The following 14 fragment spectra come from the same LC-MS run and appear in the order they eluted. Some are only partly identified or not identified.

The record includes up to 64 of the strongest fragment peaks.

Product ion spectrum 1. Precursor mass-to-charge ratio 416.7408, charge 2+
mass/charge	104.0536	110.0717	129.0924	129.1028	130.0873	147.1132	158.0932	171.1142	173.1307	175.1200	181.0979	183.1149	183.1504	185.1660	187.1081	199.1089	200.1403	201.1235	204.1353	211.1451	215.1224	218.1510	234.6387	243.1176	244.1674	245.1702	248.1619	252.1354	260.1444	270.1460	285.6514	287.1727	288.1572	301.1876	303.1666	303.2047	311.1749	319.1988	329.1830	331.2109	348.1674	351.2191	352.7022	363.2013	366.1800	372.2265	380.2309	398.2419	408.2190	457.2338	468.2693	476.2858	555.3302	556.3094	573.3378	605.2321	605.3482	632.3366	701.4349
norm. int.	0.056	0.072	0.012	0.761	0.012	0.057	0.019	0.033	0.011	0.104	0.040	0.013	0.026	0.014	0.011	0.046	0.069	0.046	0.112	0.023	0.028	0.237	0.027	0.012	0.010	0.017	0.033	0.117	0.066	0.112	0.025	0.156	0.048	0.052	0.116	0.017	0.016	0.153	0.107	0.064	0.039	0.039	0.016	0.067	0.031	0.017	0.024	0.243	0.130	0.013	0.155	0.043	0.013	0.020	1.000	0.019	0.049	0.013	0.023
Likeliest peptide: MKPISTR, highly likely, 90%
Formula: C35H65N11O10S
Mass error: +4.1 ppm
Explained intensity: 33%
Bond coverage: 5 of 6
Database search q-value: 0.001
Peak annotations: 104.05 (M immonium) | 158.09 (y1-NH3) | 175.12 (y1) | 243.12 (b2-NH3) | 260.14 (b2) | 287.17 (y5^2+) | 351.22 (y6^2+) | 363.20 (y3) | 476.29 (y4) | 555.33 (y5-H2O) | 556.31 (y5-NH3) | 573.34 (y5) | 701.43 (y6)

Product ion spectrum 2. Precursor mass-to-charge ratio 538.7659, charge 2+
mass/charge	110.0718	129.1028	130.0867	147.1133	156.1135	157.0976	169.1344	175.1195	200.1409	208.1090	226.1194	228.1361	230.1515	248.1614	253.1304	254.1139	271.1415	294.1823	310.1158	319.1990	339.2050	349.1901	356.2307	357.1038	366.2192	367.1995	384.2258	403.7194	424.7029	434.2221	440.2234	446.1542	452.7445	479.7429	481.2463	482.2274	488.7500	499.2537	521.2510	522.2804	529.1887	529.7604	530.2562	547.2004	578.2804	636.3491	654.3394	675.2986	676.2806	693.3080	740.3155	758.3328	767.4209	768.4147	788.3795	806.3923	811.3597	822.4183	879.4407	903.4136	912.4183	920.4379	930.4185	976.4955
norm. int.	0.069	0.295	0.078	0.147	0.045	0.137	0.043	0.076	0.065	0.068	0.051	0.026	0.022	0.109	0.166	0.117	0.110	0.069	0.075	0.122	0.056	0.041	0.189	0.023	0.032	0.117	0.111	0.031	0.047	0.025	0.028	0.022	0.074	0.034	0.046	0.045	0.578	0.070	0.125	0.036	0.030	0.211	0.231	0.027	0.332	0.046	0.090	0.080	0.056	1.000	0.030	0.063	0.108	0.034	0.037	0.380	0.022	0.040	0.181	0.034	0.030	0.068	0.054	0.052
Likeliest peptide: DGHIDNHLR, more likely than not, 75%
Peak annotations: 110.07 (H immonium) | 175.12 (y1) | 310.12 (b3) | 452.74 (y7^2+) | 481.25 (y8^2+) | 522.28 (y4-NH3) | 529.76 (p-H2O^2+) | 530.26 (p-NH3^2+) | 654.34 (y5) | 767.42 (y6)
Looks chimeric with: VPGGETMTRK, 2+, precursor 538.28. Ions: 147.11 (y1) | 636.35 (y5) | 822.42 (y7) | 879.44 (y8) | 976.50 (y9)

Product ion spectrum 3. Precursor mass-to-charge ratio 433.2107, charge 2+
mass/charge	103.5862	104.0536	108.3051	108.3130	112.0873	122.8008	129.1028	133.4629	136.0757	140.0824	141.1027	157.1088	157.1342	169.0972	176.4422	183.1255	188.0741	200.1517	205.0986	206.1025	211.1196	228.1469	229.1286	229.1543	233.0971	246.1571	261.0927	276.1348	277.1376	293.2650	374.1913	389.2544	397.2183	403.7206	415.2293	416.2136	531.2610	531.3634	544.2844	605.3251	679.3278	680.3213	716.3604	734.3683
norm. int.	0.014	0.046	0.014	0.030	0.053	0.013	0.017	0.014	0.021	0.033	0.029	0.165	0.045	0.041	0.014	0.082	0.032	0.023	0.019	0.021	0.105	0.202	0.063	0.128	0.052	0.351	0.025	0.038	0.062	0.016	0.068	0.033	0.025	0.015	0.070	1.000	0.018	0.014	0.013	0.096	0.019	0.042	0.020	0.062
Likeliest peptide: METDTIR, less likely, 25%
Peak annotations: 104.05 (M immonium) | 112.09 (R-NH3 immonium) | 157.11 (y1-H2O) | 233.10 (a2) | 261.09 (b2) | 389.25 (y3) | 605.33 (y5) | 716.36 (y6-H2O) | 734.37 (y6)

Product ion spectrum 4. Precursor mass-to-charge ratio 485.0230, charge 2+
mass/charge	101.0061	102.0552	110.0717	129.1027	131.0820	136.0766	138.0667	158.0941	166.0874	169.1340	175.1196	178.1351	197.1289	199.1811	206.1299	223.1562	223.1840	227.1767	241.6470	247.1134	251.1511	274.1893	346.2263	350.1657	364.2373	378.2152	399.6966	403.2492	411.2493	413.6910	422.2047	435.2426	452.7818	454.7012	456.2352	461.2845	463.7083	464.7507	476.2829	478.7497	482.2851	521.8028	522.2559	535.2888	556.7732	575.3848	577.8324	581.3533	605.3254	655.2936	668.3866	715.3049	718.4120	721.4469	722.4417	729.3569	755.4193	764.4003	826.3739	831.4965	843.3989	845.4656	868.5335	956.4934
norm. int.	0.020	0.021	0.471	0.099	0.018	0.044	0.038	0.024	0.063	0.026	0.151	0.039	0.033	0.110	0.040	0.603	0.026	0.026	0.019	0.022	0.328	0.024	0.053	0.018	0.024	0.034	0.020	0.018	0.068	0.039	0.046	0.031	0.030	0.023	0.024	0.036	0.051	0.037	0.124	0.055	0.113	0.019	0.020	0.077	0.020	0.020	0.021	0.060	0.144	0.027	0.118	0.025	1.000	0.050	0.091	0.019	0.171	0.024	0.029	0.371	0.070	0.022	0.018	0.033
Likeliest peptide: no reliable match
Some peaks fit a peptide that may have been co-isolated: HIIETSLR, 2+, precursor 484.78. Ions: 175.12 (y1) | 251.15 (b2) | 364.24 (b3) | 476.28 (y4) | 605.33 (y5) | 718.41 (y6) | 831.50 (y7)

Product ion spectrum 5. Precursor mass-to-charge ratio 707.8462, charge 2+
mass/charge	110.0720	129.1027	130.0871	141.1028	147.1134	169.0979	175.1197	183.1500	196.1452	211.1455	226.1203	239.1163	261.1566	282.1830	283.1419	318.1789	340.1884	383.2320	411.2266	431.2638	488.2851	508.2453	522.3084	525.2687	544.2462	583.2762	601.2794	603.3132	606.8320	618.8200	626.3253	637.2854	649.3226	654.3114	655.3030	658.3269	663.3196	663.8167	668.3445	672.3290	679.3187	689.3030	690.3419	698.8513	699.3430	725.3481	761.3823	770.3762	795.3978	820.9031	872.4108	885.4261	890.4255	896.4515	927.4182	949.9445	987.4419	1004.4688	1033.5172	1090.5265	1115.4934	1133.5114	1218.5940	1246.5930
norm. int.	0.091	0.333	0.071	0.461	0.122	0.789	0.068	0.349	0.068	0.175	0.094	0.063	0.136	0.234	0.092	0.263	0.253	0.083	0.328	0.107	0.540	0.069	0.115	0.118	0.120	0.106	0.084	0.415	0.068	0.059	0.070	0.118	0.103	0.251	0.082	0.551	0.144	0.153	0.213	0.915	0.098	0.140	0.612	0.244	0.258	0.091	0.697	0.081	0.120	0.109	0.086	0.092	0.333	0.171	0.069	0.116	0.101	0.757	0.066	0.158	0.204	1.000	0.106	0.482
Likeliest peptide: QGIDLSEFNYTK, less likely, 30%
Peak annotations: 129.10 (y1-H2O) | 130.09 (y1-NH3) | 147.11 (y1) | 411.23 (y3) | 508.25 (y4-NH3) | 525.27 (y4) | 655.30 (y5-NH3) | 672.33 (y5) | 698.85 (p-H2O^2+) | 699.34 (p-NH3^2+) | 725.35 (b7-H2O) | 872.41 (b8-H2O) | 890.43 (b8) | 987.44 (b9-NH3) | 1004.47 (b9)
Looks chimeric with: APIENEASNGLGNK, 2+, precursor 707.36. Ions: 169.10 (b2) | 261.16 (y2) | 282.18 (b3) | 318.18 (y3) | 431.26 (y4) | 488.29 (y5) | 654.31 (b6)

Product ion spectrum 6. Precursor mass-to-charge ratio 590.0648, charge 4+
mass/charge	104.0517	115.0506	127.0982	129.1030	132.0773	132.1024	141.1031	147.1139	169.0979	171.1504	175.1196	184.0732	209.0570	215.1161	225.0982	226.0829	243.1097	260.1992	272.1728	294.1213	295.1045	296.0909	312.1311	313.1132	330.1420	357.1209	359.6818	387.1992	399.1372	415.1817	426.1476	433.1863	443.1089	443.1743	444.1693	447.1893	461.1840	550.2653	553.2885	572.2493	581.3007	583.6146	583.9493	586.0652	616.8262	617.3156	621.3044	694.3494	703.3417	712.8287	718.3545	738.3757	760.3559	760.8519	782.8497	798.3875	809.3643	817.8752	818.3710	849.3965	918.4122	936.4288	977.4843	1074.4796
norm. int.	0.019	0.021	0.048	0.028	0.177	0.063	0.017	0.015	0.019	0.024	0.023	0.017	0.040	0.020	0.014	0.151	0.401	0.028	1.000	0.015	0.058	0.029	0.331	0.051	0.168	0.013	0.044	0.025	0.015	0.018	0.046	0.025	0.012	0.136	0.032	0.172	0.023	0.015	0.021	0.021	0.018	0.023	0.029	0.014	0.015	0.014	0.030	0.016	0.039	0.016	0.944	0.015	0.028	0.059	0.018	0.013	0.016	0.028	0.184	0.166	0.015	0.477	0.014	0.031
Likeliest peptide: not identified
Some peaks fit a peptide that may have been co-isolated: NQSMPAYDPR, 2+, precursor 589.77. Ions: 175.12 (y1) | 243.11 (b2) | 272.17 (y2) | 330.14 (b3) | 387.20 (y3) | 461.18 (b4) | 550.27 (y4) | 718.35 (y6) | 849.40 (y7) | 936.43 (y8)

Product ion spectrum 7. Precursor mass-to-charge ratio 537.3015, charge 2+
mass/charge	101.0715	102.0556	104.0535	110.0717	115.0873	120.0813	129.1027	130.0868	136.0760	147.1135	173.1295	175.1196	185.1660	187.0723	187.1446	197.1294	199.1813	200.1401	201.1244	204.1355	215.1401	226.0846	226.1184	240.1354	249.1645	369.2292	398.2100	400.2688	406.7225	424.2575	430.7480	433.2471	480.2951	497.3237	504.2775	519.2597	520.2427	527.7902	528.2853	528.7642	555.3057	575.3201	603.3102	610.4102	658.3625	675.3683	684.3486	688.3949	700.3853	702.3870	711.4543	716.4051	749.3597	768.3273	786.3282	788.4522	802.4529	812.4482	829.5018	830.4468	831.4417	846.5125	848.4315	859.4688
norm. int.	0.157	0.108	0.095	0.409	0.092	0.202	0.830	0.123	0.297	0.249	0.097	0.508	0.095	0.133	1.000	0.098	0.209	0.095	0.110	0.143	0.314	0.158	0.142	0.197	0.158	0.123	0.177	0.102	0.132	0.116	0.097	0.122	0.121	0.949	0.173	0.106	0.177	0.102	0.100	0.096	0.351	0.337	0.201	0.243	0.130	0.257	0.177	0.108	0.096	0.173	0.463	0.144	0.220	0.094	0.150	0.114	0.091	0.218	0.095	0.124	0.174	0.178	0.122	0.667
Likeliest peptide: no peptide assigned

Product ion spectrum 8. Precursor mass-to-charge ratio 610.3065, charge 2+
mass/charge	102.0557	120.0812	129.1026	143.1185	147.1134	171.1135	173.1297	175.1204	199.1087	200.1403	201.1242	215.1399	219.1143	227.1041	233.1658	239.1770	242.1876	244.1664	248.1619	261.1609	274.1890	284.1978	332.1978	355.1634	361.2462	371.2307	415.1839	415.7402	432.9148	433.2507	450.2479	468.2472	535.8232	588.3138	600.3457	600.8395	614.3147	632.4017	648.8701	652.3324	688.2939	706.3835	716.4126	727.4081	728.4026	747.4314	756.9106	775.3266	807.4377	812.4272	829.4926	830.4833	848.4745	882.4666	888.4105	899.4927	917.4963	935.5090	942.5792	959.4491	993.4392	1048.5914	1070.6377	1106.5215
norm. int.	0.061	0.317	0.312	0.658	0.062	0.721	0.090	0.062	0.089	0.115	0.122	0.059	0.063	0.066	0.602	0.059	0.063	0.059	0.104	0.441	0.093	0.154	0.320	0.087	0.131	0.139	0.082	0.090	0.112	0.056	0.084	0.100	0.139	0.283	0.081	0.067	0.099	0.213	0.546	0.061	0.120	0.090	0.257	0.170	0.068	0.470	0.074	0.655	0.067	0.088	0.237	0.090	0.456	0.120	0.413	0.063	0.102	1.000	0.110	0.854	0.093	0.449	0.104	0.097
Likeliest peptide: unassigned
Some peaks fit a peptide that may have been co-isolated: IKELGGEPTTDPEGAIIKGQEVR, 4+, precursor 610.08. Ions: 175.12 (y1) | 242.19 (b2) | 274.19 (y2) | 371.23 (b3) | 588.31 (y5) | 829.49 (y7) | 942.58 (y8) | 1070.64 (y10)

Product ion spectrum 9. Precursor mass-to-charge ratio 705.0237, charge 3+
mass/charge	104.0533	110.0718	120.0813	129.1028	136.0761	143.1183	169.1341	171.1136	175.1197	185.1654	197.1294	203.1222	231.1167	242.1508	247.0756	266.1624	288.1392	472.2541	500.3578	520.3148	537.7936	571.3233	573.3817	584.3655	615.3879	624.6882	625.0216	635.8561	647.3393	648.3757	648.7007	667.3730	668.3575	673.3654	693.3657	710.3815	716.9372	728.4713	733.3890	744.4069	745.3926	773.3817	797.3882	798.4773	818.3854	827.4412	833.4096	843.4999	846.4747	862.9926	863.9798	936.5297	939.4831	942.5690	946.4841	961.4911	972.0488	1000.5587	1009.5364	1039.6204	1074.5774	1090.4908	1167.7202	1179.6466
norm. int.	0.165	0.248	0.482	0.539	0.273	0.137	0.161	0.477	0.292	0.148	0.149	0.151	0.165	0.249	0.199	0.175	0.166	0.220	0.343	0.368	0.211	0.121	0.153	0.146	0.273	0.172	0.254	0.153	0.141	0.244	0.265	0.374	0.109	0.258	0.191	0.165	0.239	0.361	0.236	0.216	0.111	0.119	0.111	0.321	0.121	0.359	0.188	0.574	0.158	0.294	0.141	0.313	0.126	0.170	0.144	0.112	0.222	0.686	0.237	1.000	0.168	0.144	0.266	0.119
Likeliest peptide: FTYIVDGKVMADSDVPAER, about even, 60%; else MDVNPPDKMVELAGNAGQVK, less likely, 10%
Peak annotations for the leading candidate: 104.05 (M immonium) | 120.08 (F immonium) | 136.08 (Y immonium) | 175.12 (y1) | 231.12 (b2-H2O) | 472.25 (y4) | 571.32 (y5) | 773.38 (y7) | 1090.49 (y10)
Looks chimeric with: LGAFEYHKKPVDIDILVR, 3+, precursor 705.07. Ions: 171.11 (b2) | 242.15 (b3) | 500.36 (y4) | 615.39 (y5) | 728.47 (y6) | 818.39 (b7) | 843.50 (y7) | 942.57 (y8) | 946.48 (b8) | 1039.62 (y9) | 1074.58 (b9) | 1167.72 (y10)

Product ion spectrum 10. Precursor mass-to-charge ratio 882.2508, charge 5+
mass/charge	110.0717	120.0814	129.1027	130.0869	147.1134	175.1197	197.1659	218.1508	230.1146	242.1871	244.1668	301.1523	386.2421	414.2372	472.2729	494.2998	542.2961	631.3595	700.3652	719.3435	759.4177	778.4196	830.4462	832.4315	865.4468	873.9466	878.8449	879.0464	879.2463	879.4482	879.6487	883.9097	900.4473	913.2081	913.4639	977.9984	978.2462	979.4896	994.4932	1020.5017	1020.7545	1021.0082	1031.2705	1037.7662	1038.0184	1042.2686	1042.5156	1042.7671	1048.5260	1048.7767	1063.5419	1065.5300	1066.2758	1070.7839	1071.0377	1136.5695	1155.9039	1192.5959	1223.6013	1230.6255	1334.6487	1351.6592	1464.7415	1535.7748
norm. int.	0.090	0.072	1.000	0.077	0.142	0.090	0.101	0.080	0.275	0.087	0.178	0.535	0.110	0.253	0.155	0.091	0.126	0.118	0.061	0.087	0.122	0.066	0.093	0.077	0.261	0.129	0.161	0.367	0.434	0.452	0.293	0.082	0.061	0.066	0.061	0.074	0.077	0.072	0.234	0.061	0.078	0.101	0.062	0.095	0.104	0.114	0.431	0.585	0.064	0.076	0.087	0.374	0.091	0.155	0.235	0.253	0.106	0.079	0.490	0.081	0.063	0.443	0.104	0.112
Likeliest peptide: unknown
Some peaks fit a peptide that may have been co-isolated: TQAIQSAAESTEM[Oxidation]LLR, 2+, precursor 882.95. Ions: 175.12 (y1) | 230.11 (b2) | 301.15 (b3) | 414.24 (b4) | 542.30 (b5) | 700.37 (b7) | 865.45 (y7) | 900.45 (b9) | 994.49 (y8) | 1065.53 (y9) | 1223.60 (y11) | 1351.66 (y12) | 1464.74 (y13) | 1535.77 (y14)

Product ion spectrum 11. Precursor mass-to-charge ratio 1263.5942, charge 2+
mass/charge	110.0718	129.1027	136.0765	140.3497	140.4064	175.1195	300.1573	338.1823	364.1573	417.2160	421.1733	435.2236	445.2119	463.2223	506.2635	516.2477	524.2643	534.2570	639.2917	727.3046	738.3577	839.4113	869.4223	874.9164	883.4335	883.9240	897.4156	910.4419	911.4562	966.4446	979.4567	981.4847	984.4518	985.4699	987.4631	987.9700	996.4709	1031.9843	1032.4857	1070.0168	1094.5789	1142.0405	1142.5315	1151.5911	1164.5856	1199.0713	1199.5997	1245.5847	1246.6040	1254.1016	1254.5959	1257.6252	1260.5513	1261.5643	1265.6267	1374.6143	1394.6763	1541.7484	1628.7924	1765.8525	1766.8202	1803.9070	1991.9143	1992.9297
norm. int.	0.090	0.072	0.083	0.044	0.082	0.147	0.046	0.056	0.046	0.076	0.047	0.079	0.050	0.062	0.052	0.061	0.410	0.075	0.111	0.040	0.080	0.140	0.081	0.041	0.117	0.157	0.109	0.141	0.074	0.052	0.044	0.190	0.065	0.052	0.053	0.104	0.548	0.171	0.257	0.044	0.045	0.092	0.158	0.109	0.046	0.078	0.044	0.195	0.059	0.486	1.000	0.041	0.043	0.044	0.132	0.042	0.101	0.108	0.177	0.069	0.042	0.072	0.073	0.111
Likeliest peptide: no reliable match

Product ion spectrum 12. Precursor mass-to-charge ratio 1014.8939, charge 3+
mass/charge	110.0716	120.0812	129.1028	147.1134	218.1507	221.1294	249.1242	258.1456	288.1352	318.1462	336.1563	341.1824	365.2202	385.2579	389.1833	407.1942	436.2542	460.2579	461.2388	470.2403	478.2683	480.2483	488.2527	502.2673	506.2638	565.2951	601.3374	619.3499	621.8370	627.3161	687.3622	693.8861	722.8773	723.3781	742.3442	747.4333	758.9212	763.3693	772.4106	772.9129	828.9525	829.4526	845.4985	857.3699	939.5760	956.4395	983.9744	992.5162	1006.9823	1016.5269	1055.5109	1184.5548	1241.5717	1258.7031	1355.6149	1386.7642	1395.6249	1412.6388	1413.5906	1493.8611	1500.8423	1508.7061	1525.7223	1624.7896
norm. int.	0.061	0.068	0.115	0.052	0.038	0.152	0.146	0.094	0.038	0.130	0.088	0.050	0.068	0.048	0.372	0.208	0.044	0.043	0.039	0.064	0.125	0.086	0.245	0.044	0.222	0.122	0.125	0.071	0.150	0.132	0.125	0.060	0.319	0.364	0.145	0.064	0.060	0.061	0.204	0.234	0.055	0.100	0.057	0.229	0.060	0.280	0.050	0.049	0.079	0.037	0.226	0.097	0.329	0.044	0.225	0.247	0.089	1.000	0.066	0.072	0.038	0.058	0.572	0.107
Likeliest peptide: not identified

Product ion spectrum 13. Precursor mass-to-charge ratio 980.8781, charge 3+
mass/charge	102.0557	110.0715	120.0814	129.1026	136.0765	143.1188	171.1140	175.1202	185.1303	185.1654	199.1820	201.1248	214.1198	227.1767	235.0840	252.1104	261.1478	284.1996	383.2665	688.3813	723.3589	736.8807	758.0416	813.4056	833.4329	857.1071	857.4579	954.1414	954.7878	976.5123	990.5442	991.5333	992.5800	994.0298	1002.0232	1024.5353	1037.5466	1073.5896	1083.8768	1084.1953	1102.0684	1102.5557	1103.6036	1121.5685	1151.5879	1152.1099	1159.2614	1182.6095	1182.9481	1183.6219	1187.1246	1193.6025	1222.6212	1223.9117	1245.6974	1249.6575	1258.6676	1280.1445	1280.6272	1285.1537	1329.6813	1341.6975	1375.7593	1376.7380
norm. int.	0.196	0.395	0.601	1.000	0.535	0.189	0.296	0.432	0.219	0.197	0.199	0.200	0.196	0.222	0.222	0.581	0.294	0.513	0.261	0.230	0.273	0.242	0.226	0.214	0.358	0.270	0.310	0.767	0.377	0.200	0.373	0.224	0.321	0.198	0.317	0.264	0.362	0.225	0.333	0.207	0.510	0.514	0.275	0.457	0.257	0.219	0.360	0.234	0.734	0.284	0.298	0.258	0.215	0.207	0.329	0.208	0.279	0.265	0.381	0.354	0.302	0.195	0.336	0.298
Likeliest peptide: no reliable match

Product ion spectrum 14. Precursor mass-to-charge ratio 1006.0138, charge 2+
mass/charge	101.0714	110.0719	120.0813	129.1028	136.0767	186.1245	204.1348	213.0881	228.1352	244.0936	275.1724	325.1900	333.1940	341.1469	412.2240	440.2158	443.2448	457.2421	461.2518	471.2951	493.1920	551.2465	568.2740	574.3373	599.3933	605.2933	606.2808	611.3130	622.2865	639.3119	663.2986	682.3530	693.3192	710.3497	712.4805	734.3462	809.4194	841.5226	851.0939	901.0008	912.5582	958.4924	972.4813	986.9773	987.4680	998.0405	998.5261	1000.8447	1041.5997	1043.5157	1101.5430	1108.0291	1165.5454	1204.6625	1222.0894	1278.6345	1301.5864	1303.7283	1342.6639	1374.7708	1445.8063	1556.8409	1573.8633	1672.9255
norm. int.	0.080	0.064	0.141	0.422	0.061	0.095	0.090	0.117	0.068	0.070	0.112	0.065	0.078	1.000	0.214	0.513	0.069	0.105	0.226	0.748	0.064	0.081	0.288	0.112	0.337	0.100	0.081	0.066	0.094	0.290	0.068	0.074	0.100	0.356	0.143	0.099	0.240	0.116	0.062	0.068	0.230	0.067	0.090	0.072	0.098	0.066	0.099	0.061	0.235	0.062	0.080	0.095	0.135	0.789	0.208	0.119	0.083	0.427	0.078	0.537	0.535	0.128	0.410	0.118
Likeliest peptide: no confident match

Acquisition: Species in the dataset: Nitratidesulfovibrio vulgaris str. Hildenborough and Methanococcus maripaludis S2. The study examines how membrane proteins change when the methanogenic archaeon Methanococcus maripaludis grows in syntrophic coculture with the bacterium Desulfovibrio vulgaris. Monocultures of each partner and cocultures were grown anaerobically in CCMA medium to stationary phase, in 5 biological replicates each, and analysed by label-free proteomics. The sample: material: whole cells; medium: CCMA medium, anaerobic, 37 °C; time: stationary phase. Enzymatic digestion was performed using trypsin. These are HCD spectra acquired on Orbitrap Exploris 480.